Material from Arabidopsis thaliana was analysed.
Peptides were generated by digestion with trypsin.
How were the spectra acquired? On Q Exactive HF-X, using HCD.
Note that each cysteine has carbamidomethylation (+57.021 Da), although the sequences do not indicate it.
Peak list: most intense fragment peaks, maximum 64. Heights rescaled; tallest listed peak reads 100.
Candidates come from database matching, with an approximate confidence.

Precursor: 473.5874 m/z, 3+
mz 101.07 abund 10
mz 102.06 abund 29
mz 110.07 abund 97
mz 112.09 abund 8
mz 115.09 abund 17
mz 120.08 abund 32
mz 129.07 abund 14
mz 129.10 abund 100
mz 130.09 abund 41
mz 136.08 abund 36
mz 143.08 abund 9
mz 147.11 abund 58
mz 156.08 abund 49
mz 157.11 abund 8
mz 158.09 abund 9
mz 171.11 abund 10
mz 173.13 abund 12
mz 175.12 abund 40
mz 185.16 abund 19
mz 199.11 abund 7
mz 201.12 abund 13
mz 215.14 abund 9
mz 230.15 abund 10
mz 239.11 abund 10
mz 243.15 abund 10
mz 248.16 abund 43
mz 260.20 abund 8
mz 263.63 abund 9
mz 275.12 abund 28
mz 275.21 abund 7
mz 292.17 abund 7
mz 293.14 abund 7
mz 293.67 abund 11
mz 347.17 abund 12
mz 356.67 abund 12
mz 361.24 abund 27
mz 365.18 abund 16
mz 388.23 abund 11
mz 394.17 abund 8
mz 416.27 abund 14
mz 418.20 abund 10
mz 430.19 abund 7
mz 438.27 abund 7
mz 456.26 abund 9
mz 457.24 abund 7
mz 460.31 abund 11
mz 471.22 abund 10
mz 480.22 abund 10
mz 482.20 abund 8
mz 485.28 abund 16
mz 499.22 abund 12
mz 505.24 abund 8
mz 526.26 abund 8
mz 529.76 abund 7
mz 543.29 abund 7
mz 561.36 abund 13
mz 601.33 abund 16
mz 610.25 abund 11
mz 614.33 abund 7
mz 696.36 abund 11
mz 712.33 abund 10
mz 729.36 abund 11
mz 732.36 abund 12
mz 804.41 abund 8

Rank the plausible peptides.
* KREEADETVITK: 0.99

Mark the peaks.
| m/z | ion |
|---|---|
| 102.06 | immonium E |
| 112.09 | immonium R-NH3 |
| 129.10 | y1-H2O |
| 130.09 | y1-NH3 |
| 147.11 | y1 |
| 230.15 | y2-H2O |
| 248.16 | y2 |
| 263.63 | b4-NH3++ |
| 356.67 | b6-NH3++ |
| 361.24 | y3 |
| 365.18 | b6++ |
| 460.31 | y4 |
| 471.22 | b8-H2O++ |
| 480.22 | b8++ |
| 526.26 | b4-NH3 |
| 529.76 | b9++ |
| 543.29 | b4 |
| 561.36 | y5 |
| 614.33 | b5 |
| 712.33 | b6-NH3 |
| 729.36 | b6 |